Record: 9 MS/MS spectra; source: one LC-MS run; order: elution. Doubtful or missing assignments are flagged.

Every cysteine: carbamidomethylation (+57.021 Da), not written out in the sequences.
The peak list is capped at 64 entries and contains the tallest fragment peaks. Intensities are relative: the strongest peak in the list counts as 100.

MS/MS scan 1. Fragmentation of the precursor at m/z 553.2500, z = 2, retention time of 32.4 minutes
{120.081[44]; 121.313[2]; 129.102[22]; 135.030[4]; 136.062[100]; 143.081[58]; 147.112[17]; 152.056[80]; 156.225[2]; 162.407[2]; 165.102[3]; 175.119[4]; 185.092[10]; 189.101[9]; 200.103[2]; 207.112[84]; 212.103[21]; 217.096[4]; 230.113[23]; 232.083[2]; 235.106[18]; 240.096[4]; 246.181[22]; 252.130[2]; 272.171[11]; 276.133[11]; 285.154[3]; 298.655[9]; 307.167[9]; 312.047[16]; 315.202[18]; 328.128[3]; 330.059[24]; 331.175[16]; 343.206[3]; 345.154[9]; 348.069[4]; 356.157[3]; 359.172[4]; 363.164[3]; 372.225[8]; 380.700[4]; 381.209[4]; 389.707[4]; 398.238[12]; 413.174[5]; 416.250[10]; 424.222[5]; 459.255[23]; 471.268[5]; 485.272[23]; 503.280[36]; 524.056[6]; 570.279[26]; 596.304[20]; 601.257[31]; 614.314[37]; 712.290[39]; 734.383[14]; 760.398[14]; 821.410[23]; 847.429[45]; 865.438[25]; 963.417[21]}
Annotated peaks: y1 = 147.112 | y2 = 246.181 | y5 = 601.257 | y8 = 963.417 | b2 = 143.081 | b3 = 230.113 | y1-H2O = 129.102 | y3-H3PO4 = 315.202 | y4-H3PO4 = 416.250 | y5-H3PO4 = 503.280 | y6-NH3 = 712.290 | y6-H2O²⁺ = 356.157 | y7-H3PO4²⁺ = 389.707 | y8-H3PO4 = 865.438 | b3-H2O = 212.103 | b4-H2O = 359.172 | int. SFQ-H2O = 345.154 | int. SFQ = 363.164 | F immonium = 120.081
Proposed sequence: AASFQSTS[Phospho]VK
Confidence: very strong
PTMs: phosphorylation on S8; Calculated mass: 1104.4853 Da; Precursor mass error: +0.2 ppm; Backbone bonds with an ion: 5 of 9; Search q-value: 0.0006

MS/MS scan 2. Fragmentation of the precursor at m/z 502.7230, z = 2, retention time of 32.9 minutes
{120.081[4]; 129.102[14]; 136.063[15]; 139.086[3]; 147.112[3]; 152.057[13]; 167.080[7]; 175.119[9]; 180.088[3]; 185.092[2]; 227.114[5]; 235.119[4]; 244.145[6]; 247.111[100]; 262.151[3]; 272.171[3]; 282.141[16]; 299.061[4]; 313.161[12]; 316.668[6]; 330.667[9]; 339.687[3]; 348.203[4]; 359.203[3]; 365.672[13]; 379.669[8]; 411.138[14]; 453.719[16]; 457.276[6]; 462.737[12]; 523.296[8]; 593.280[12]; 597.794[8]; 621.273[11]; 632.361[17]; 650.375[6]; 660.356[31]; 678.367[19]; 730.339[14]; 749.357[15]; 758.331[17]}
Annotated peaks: y2 = 247.111 | b3 = 411.138 | b5 = 621.273 | b6 = 758.331 | b6²⁺ = 379.669 | b2-NH3 = 227.114 | b3-H3PO4 = 313.161 | b5-H3PO4 = 523.296 | b5-H3PO4²⁺ = 262.151 | b6-H3PO4 = 660.356 | a5 = 593.280 | a6 = 730.339 | int. HP = 235.119 | int. PLH = 348.203
Proposed sequence: SRS[Phospho]PLHPM
Confidence: very strong
PTMs: phosphorylation on S3; Calculated mass: 1003.4311 Da; Precursor mass error: +0.4 ppm; Backbone bonds with an ion: 3 of 7; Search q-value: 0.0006

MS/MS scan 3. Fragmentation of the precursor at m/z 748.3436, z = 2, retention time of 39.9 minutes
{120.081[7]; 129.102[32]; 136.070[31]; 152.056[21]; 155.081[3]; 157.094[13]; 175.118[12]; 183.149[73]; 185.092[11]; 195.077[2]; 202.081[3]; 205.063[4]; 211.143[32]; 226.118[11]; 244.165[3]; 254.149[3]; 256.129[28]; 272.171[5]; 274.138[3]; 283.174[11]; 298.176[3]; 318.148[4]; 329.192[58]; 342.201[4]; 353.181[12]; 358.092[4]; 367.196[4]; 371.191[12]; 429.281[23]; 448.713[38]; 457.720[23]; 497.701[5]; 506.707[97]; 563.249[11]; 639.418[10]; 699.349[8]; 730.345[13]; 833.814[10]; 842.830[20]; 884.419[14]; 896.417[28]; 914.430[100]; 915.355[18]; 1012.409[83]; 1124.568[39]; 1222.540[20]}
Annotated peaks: y1 = 175.118 | y3 = 329.192 | y9 = 915.355 | y10 = 1012.409 | y10²⁺ = 506.707 | y11²⁺ = 563.249 | y12 = 1222.540 | b3 = 274.138 | b4 = 371.191 | y8-H3PO4 = 730.345 | y10-H3PO4 = 914.430 | y10-H3PO4²⁺ = 457.720 | y10-H2O²⁺ = 497.701 | y12-H3PO4 = 1124.568 | b3-H2O = 256.129 | b4-H2O = 353.181 | precursor-H3PO4²⁺ = 699.349 | int. PG = 155.081 | int. PL-CO = 183.149 | int. PS = 185.092 | int. PL = 211.143 | int. LPS = 298.176
Proposed sequence: SSVPLPSGSTSS[Phospho]PGR
Confidence: moderate
Also possible: SSVPLPSGSTS[Phospho]SPGR [very weak]; SSVPLPSGS[Phospho]TSSPGR [very weak]; SSVPLPSGST[Phospho]SSPGR [very weak]
The peaks do not settle the modification site.

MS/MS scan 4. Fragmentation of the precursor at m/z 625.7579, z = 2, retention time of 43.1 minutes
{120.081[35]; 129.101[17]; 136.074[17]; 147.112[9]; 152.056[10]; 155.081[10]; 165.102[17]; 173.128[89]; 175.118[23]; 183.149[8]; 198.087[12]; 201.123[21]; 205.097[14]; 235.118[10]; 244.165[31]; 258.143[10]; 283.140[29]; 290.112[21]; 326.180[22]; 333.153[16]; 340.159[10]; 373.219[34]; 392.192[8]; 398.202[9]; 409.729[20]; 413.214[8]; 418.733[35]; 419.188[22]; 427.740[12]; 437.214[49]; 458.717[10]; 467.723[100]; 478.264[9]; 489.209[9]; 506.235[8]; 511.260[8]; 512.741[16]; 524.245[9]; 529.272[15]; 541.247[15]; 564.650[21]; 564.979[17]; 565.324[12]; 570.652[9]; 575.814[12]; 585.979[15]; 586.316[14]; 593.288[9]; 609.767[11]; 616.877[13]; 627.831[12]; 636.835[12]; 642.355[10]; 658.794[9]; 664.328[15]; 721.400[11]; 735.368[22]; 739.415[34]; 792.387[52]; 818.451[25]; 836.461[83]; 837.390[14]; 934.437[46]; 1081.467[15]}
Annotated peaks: y1 = 147.112 | y2 = 244.165 | y4 = 478.264 | y5 = 593.288 | y6 = 664.328 | y7 = 735.368 | y8 = 792.387 | y1-H2O = 129.101 | y3-H2O = 373.219 | y10-H3PO4²⁺ = 512.741 | y11-H3PO4²⁺ = 541.247 | b3-H3PO4 = 198.087 | b6-H3PO4 = 489.209 | F immonium = 120.081 | Y immonium = 136.074
Proposed sequence: AGS[Phospho]YGAADSFPK
Confidence: very strong
PTMs: phosphorylation on S3; Calculated mass: 1249.5016 Da; Precursor mass error: -0.3 ppm; Backbone bonds with an ion: 7 of 11; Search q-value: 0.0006

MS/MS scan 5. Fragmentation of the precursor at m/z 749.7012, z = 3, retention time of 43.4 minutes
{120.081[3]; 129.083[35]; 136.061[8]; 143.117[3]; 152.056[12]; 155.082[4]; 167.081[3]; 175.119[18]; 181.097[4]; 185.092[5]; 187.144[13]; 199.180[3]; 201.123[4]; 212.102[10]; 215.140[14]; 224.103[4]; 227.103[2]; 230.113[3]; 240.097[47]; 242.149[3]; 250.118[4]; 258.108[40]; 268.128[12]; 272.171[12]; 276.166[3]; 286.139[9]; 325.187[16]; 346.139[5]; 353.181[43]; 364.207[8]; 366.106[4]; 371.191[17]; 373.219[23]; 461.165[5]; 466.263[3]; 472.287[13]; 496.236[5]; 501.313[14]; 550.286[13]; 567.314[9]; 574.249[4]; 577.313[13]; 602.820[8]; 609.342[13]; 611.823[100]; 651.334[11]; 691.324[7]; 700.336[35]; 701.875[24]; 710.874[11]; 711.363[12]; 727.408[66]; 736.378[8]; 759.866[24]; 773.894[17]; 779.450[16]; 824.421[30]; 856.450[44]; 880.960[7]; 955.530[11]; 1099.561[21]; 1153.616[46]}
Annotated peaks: y1 = 175.119 | y2 = 276.166 | y3 = 373.219 | y4 = 501.313 | y6 = 727.408 | y6²⁺ = 364.207 | y7 = 856.450 | y10 = 1153.616 | y10²⁺ = 577.313 | y13²⁺ = 759.866 | b2 = 258.108 | b3 = 371.191 | y11-H3PO4²⁺ = 611.823 | y13-H3PO4²⁺ = 710.874 | b2-H2O = 240.097 | b3-H2O = 353.181 | b4-H2O = 466.263 | b5-H2O = 567.314 | b7-H2O = 711.363 | a2 = 230.113 | int. SP-H2O = 167.081 | int. SP = 185.092 | int. LT-CO = 187.144 | int. TV = 201.123 | int. LT = 215.140 | int. EP = 227.103 | int. QL = 242.149 | int. SPT-H2O = 268.128 | int. SPT = 286.139 | int. PTS[Phospho] = 366.106
Proposed sequence: EQLLTGSPTS[Phospho]PTVEPEKPTR
Confidence: very strong
PTMs: phosphorylation on S10; Calculated mass: 2246.0832 Da; Precursor mass error: -0.6 ppm; Backbone bonds with an ion: 10 of 19

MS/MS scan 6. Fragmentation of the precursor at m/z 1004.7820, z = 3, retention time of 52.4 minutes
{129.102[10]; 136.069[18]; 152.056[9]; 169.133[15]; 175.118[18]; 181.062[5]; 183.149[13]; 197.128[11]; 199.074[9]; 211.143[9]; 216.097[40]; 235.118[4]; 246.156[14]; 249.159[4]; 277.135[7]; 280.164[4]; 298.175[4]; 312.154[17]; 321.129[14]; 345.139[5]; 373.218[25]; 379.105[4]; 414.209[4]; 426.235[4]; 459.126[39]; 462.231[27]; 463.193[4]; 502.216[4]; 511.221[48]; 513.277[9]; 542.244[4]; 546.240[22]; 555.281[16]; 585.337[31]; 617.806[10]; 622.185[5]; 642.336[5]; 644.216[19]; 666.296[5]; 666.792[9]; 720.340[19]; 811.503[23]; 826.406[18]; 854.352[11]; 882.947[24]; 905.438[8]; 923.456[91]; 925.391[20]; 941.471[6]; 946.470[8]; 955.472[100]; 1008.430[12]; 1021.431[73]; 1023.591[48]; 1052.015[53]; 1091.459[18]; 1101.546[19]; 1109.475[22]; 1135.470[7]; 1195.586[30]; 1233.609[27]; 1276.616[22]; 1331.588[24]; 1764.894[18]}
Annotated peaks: y1 = 175.118 | y2 = 246.156 | y5 = 585.337 | y7 = 811.503 | y15 = 1764.894 | y15²⁺ = 882.947 | y19²⁺ = 1052.015 | y20²⁺ = 1101.546 | y22²⁺ = 1195.586 | b2 = 216.097 | b3 = 459.126 | b4 = 622.185 | int. SEQ = 345.139
Proposed sequence: SQY[Phospho]YSTVGGSHPHSEQYPDLLPLEAR at M+1
Confidence: strong
PTMs: phosphorylation on Y3; Calculated mass: 3010.3498 Da; Backbone bonds with an ion: 10 of 25; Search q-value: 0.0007

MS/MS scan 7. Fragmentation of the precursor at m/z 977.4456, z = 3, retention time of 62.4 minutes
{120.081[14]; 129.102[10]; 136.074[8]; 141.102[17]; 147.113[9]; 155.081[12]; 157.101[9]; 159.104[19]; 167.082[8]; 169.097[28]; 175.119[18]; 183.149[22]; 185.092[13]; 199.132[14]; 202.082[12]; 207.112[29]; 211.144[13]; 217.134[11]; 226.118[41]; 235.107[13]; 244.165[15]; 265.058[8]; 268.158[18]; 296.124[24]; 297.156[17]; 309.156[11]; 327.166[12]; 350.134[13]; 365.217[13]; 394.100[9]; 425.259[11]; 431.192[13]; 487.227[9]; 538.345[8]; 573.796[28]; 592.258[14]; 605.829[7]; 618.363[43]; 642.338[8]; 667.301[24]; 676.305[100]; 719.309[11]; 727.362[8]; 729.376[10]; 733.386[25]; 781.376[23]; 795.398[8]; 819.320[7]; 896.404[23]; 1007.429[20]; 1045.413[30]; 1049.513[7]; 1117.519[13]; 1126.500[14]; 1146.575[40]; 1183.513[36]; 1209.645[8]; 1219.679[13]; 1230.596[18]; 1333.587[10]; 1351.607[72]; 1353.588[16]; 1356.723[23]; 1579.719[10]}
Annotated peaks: y1 = 175.119 | y3 = 425.259 | y4 = 538.345 | y5 = 781.376 | y6 = 896.404 | y8 = 1126.500 | y9 = 1183.513 | y9²⁺ = 592.258 | y11 = 1351.607 | y11²⁺ = 676.305 | b2 = 235.107 | b3 = 350.134 | b15 = 1579.719 | y7-H2O = 1007.429 | y11-H2O = 1333.587 | y11-H2O²⁺ = 667.301 | a2 = 207.112 | int. PAG = 226.118 | int. PAGT = 327.166 | int. DPFA = 431.192 | F immonium = 120.081 | Y immonium = 136.074
Proposed sequence: SFDPFADASKGDDLLPAGTEDY[Phospho]IHIR
Confidence: strong
PTMs: phosphorylation on Y22; Calculated mass: 2929.3171 Da; Precursor mass error: -0.7 ppm; Backbone bonds with an ion: 10 of 25; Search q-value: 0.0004

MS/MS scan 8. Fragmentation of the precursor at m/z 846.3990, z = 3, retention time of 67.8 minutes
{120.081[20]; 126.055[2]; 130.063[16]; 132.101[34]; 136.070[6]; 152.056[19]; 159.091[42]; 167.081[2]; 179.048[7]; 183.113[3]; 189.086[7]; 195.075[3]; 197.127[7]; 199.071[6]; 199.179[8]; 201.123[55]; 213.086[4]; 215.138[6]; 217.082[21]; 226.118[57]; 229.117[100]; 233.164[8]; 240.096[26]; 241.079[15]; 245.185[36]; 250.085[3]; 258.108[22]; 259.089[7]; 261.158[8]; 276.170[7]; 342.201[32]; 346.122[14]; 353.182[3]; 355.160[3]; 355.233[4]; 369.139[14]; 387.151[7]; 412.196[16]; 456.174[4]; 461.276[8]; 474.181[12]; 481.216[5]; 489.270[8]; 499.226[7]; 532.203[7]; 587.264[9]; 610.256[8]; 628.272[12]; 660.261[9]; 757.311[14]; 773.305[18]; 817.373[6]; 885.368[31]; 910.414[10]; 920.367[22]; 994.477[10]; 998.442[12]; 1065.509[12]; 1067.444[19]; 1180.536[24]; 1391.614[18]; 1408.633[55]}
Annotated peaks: y1 = 132.101 | y2 = 245.185 | b2 = 229.117 | b3 = 342.201 | b4 = 489.270 | b8 = 994.477 | b9 = 1065.509 | b12 = 1408.633 | b14²⁺ = 817.373 | b15²⁺ = 910.414 | y3-H2O = 355.233 | b12-NH3 = 1391.614 | a2 = 201.123 | a4 = 461.276 | int. SE-CO = 189.086 | int. SE-H2O = 199.071 | int. DP = 213.086 | int. SE = 217.082 | int. PQ = 226.118 | int. LF-CO = 233.164 | int. EQ-H2O = 240.096 | int. EQ = 258.108 | int. LF = 261.158 | int. FK = 276.170 | int. SEE = 346.122 | int. EEQ-H2O = 369.139 | int. EEQ = 387.151 | int. PQW = 412.196 | int. SEEQ = 474.181 | int. PQWS = 499.226 | int. WSEE = 532.203 | int. PQWSE = 628.272 | int. PQWSEE = 757.311 | F immonium = 120.081 | W immonium = 159.091
Proposed sequence: VELFFKDDANNDPQWSEEQLI
Confidence: very strong
PTMs: none; Calculated mass: 2536.1758 Da; Precursor mass error: -0.2 ppm; Backbone bonds with an ion: 10 of 20; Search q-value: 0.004

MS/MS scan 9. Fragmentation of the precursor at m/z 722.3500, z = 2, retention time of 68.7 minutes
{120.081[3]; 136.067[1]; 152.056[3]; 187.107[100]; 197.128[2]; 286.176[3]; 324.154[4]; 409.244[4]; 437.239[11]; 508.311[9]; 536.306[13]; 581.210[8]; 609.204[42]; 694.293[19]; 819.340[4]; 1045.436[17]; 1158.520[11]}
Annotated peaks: y2 = 187.107 | y3 = 286.176 | b4 = 609.204 | b6 = 819.340 | b8 = 1045.436 | b9 = 1158.520 | a4 = 581.210 | int. VP = 197.128 | int. PPE = 324.154 | int. LPPE = 437.239 | int. PPEIV = 536.306
Proposed sequence: DY[Phospho]LHLPPEIVPA
Confidence: strong
PTMs: phosphorylation on Y2; Calculated mass: 1442.6847 Da; Precursor mass error: +0.5 ppm; Backbone bonds with an ion: 5 of 11; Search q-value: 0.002

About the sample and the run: Origin (species): Homo sapiens. Peptides were generated by digestion with trypsin. What were the spectra measured on? Q Exactive Plus.